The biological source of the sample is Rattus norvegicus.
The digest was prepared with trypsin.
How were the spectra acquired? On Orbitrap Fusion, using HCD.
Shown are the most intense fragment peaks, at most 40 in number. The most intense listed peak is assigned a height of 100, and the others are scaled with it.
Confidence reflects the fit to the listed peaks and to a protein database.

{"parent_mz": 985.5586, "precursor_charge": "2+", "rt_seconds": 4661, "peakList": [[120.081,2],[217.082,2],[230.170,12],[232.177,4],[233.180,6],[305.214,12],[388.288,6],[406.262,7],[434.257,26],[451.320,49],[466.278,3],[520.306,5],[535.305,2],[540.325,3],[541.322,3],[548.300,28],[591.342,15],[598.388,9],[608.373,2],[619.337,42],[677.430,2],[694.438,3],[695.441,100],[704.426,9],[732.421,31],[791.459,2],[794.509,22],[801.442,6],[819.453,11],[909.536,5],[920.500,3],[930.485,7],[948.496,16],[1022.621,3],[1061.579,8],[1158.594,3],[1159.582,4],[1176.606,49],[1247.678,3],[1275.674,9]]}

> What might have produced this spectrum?
[+304.2071]-ENALSELDVPFK[+304.2071], very high

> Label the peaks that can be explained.
| m/z | ion |
|---|---|
| 451.320 | y1 |
| 598.388 | y2 |
| 695.441 | y3 |
| 794.509 | y4 |
| 909.536 | y5 |
| 1022.621 | y6 |
| 434.257 | b1 |
| 548.300 | b2 |
| 619.337 | b3 |
| 732.421 | b4 |
| 819.453 | b5 |
| 948.496 | b6 |
| 1061.579 | b7 |
| 1176.606 | b8 |
| 1275.674 | b9 |
| 677.430 | y3-H2O |
| 801.442 | b5-H2O |
| 930.485 | b6-H2O |
| 1158.594 | b8-H2O |
| 1159.582 | b8-NH3 |
| 406.262 | a1 |
| 520.306 | a2 |
| 591.342 | a3 |
| 704.426 | a4 |
| 791.459 | a5 |
| 920.500 | a6 |
| 1247.678 | a9 |
| 217.082 | int(SE) |
| 120.081 | imm F |
| 305.214 | tag ion |

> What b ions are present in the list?
b1, b2, b3, b4, b5, b6, b7, b8 and b9.

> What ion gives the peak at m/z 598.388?
m/z 598.388 = y2; the last 2 residues (FK), charge 1+.

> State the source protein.
Vacuolar protein sorting 13 homolog C (Vps13c, A0A8I5ZMR7), residues 45 to 56.